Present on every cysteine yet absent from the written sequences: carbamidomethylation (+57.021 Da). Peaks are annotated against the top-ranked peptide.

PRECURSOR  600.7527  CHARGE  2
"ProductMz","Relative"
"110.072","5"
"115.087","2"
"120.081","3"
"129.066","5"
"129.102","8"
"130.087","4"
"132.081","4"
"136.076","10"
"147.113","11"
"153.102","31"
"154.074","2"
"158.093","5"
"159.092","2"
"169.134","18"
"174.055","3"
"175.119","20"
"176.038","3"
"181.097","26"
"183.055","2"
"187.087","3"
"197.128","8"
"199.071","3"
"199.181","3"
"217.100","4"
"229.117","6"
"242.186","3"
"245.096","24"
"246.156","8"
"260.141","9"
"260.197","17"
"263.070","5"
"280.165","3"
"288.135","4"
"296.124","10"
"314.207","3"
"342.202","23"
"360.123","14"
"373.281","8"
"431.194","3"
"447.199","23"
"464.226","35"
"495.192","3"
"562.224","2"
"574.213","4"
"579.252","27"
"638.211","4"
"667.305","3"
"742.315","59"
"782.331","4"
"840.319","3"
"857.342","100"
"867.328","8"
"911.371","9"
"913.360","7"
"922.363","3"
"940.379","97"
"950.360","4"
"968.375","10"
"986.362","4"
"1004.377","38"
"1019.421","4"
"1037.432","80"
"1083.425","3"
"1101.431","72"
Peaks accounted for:
| m/z | ion |
|---|---|
| 175.119 | y1 +R |
| 246.156 | y2 +A |
| 464.226 | y3 +W[Dioxidation] |
| 579.252 | y4 +D |
| 742.315 | y5 +Y |
| 857.342 | y6 +D |
| 1004.377 | y7 +M[Oxidation] |
| 1101.431 | y8 +P |
| 197.128 | b2 +VP |
| 158.093 | y1-17 |
| 447.199 | y3-17 |
| 562.224 | y4-17 |
| 840.319 | y6-17 |
| 940.379 | y7-64 |
| 986.362 | y7-18 |
| 1037.432 | y8-64 |
| 1083.425 | y8-18 |
| 280.165 | b3-64 |
| 169.134 | a2 |
| 217.100 | internal-PM[Oxidation]-28 |
| 245.096 | internal-PM[Oxidation] |
| 263.070 | internal-M[Oxidation]D |
| 360.123 | internal-PM[Oxidation]D |
| 638.211 | internal-PM[Oxidation]DYD |
| 136.076 | Y immonium |
| 159.092 | W immonium |
Top candidate: VPM[Oxidation]DYDW[Dioxidation]AR
Probability correct: 0.90
Modified residues: oxidation on M3 and dioxidation on W7
Molecular formula: C52H73N13O18S
Theoretical neutral mass: 1199.4917 Da
Explained intensity: 72%
Bond coverage: 8 of 8
Measured neutral mass: 1199.491 Da

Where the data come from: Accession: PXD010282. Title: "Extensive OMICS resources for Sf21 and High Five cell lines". Species listed for the study: Spodoptera frugiperda and Trichoplusia ni. Recorded for this sample: strain: Sf21; material: cells; extract: tryptic peptides, high pH reversed-phase prefractionated; method: MaxQuant Andromeda peak list, HCD FTMS. The peptides result from digestion with trypsin. Fragments with a clear isotope pattern were recalculated as singly charged ions.